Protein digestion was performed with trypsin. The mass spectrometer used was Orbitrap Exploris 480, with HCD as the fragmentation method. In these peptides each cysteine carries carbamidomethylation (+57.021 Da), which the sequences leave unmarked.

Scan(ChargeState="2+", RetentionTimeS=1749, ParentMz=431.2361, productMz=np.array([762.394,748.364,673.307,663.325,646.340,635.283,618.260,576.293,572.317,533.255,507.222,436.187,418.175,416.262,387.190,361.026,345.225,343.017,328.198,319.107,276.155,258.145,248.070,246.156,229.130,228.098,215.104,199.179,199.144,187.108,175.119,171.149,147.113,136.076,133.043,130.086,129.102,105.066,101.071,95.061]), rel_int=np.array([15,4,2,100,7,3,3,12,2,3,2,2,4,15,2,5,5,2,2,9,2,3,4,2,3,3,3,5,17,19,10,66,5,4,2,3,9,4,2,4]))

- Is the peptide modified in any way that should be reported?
  Nope.

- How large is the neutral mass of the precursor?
  860.458 Da, found by subtracting 1.00728 from the m/z and multiplying the difference by 2.

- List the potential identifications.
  {"VVSCAVAR": "99%"}

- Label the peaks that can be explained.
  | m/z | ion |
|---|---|
| 133.043 | immonium C(cam) |
| 171.149 | a2 |
| 175.119 | y1 |
| 187.108 | int(VS) |
| 199.144 | b2 |
| 229.130 | y2-NH3 |
| 246.156 | y2 |
| 248.070 | int(SC) |
| 319.107 | int(SCA) |
| 328.198 | y3-NH3 |
| 345.225 | y3 |
| 416.262 | y4 |
| 418.175 | int(VSCA) |
| 576.293 | y5 |
| 663.325 | y6 |
| 762.394 | y7 |

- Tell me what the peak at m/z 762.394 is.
  That peak, m/z 762.394, is y7: the last 7 residues (VSCAVAR), charge 1+.

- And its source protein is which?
  Neutral ceramidase (A0A8R2HNY3), residues 449 to 456 (shared; other genes: 1).

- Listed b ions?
  b2.